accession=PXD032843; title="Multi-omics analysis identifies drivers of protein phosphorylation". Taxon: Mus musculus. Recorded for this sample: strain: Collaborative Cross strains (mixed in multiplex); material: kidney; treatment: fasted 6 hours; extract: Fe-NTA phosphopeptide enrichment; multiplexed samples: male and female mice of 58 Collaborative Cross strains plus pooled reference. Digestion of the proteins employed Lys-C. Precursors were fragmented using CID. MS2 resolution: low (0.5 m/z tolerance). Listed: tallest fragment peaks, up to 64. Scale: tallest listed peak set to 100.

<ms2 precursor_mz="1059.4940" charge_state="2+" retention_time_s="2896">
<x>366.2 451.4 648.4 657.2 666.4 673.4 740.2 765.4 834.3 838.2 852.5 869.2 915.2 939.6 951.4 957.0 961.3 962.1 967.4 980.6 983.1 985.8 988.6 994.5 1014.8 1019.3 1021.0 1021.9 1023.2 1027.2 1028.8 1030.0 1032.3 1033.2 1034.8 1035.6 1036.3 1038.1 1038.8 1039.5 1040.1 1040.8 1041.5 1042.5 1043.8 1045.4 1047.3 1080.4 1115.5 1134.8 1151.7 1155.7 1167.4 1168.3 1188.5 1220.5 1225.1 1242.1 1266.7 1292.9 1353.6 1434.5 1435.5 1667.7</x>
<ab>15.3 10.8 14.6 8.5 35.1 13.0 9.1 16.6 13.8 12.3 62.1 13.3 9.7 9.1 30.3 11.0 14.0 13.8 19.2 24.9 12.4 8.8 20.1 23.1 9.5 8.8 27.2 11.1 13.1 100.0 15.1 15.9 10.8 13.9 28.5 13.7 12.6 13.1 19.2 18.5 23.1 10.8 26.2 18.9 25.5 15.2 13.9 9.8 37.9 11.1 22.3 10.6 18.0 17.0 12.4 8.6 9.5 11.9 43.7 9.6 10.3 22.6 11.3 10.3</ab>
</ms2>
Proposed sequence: (+42.01)-ALS(+79.97)EDEAEAEVSVNTK(+304.21) (prob. 0.99)
Modified residues: acetylation on the N-terminus, phosphorylation on S3 and a TMTpro tag on K16
Chemical formula: C79[13C]7H142N19[15N]2O38P
Mass error: -0.2 ppm
Intensity explained: 32%
Annotation: {"366.2": "a3", "451.4": "y1", "648.4": "y3-H2O", "666.4": "y3", "740.2": "b7-H3PO4", "765.4": "y4", "838.2": "b7", "852.5": "y5", "951.4": "y6", "967.4": "b8", "1080.4": "y7", "1151.7": "y8", "1167.4": "b10", "1266.7": "b11", "1353.6": "b12", "1434.5": "b13-H2O", "1435.5": "b13-H2O M+1", "1667.7": "b15"}